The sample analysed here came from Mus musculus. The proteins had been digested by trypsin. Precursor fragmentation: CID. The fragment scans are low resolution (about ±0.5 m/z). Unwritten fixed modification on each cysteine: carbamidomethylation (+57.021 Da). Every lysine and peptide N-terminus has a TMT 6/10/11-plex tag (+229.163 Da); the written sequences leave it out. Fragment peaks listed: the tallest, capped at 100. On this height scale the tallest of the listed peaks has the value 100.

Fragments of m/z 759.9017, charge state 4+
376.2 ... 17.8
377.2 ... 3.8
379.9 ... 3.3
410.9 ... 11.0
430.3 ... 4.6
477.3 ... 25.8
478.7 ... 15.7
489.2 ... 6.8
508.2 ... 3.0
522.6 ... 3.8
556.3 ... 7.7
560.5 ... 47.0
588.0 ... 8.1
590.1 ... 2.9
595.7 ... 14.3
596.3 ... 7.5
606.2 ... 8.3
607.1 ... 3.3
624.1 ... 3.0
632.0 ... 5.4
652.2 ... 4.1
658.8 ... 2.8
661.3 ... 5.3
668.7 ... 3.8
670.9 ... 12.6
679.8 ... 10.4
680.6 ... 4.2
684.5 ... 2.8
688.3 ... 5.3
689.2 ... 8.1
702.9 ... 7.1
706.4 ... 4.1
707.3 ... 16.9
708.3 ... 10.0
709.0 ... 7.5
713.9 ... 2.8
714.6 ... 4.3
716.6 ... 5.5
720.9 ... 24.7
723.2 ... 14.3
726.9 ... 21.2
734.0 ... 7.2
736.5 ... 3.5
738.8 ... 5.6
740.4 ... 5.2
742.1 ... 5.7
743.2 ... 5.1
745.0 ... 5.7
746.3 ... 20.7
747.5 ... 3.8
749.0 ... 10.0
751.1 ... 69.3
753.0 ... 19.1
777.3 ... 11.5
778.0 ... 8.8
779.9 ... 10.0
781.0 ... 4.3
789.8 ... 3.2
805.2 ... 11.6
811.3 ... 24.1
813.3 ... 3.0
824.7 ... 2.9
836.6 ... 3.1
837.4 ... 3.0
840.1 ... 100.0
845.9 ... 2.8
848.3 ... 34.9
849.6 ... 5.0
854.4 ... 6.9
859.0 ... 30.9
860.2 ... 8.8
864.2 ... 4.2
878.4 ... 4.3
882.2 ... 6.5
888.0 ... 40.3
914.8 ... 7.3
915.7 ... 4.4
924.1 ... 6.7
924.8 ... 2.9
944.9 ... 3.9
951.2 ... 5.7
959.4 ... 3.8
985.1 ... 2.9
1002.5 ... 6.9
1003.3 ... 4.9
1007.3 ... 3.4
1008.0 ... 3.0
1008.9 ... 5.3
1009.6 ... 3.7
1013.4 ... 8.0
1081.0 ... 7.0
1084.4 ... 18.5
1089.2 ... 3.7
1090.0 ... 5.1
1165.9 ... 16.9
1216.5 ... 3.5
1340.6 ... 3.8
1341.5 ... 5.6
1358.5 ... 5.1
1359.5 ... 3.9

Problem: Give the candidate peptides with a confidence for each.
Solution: NGTEDLPYAMKPIDYYTETK
Estimated confidence: confident, 99%

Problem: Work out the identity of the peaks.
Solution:
376.2 y1
377.2 y1 13C
477.3 y2
478.7 b7 2+
606.2 y3
607.1 y3 13C
679.8 y9 2+
707.3 y4
708.3 y4 13C
726.9 y14 3+
746.3 b5
840.1 b11 2+
1002.5 b14 2+
1084.4 b15 2+
1165.9 b16 2+
1340.6 y9-H2O

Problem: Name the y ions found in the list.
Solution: y1, y2, y3, y4, y9 and y14.

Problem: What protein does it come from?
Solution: Sterol-4-alpha-carboxylate 3-dehydrogenase, decarboxylating (Nsdhl, Q9R1J0), residues 146 to 165.

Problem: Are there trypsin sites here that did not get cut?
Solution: Missed sites: 0.

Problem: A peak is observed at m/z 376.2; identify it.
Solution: m/z 376.2 is assigned as y1, that is, the last residue (K), charge 1+.